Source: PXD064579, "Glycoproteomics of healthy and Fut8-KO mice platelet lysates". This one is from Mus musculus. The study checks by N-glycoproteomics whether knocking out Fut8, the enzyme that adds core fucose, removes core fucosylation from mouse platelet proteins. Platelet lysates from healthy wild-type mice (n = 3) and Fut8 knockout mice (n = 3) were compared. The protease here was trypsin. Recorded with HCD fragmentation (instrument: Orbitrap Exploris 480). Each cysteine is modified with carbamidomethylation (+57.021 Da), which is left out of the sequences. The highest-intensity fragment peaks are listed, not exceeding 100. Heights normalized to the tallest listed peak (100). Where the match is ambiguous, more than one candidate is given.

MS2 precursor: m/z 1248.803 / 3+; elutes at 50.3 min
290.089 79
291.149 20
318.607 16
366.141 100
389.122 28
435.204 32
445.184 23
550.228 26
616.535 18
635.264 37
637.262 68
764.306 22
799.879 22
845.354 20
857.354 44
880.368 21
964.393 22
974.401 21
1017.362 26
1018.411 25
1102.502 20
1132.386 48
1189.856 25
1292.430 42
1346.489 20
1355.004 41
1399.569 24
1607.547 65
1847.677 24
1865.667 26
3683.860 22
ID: NNCFVESGQPICGNGM[+15.9949]VEQGEECDCGYSDQCK (prob. 0.90)
Modifications: oxidation on M16 | Chemical formula: C146H222N44O60S6 | Monoisotopic mass: 3743.3997 Da | Bonds covered: 12 of 31 | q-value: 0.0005 | Organism: Mus musculus | Observed mass: 3743.387 Da | Residues the ladder does not order: N1-C3, F4-V5, S7-Q9, P10-Q19, G20-E22, G26-Y27, Q30-K32
Ions assigned: 389.122 (b3), 435.204 (y3), 445.184 (ICGN internal), 550.228 (y4), 635.264 (b5), 637.262 (y5), 764.306 (b6), 857.354 (y7), 1017.362 (y8), 1018.411 (b9-H2O), 1132.386 (y9), 1292.430 (y10), 1346.489 (y23-NH3++), 1355.004 (y23++), 1607.547 (y13)